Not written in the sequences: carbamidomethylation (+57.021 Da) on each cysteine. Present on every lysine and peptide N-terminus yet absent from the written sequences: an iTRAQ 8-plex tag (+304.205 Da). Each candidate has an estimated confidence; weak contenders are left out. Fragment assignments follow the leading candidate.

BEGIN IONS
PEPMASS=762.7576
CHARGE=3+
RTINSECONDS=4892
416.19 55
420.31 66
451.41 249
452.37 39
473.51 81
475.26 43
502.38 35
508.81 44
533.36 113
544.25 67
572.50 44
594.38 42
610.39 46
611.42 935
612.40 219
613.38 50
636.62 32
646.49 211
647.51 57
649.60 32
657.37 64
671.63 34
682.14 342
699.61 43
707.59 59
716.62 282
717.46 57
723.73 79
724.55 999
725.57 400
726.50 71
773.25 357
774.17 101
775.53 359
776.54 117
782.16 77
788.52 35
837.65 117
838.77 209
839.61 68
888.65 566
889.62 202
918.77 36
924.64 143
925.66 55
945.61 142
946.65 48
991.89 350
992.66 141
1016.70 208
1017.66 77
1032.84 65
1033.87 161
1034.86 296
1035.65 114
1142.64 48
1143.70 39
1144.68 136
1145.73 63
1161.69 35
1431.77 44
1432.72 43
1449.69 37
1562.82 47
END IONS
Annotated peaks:
451.41	y1
611.42	y2
724.55	y3
837.65	y4
924.64	y5
1142.64	y6
671.63	y8++
420.31	b1
533.36	b2
646.49	b3
775.53	b4
888.65	b5
945.61	b6
473.51	b6++
1016.70	b7
508.81	b7++
1144.68	b8
682.14	b9++
1449.69	b10
1562.82	b11
782.16	b11++
838.77	b12++
918.77	b13++
594.38	y2-NH3
716.62	b10-H2O++
773.25	b11-H2O++
452.37	y1 isotope
612.40	y2 isotope
647.51	b3 isotope
776.54	b4 isotope
889.62	b5 isotope
925.66	y5 isotope
946.65	b6 isotope
1017.66	b7 isotope
1143.70	y6 isotope
1145.73	b8 isotope
Possible sequences:
1. DILEIGAQW(+31.99)SILCK - 90%
Chemical formula: C88[13C]14H168N24[15N]2O30S; Calculated mass: 2285.2551 Da; Error: -1.8 ppm; Intensity explained: 72%; Backbone bonds with an ion: 13 of 13; Source protein: 26S proteasome non-ATPase regulatory subunit 8 (Psmd8, F1LMQ3); Precursor neutral mass: 2285.251 Da

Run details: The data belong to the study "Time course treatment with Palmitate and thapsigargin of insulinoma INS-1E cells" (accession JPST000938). Taxon: Rattus rattus. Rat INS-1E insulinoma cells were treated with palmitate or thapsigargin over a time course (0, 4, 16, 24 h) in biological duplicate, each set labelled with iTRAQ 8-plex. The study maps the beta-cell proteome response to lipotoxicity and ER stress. Conditions of this sample: material: INS-1E insulinoma cells; strain: INS-1E. Enzymatic digestion was performed using trypsin. Measured on LTQ Orbitrap Velos (CID). Fragment m/z values are accurate only to about 0.5.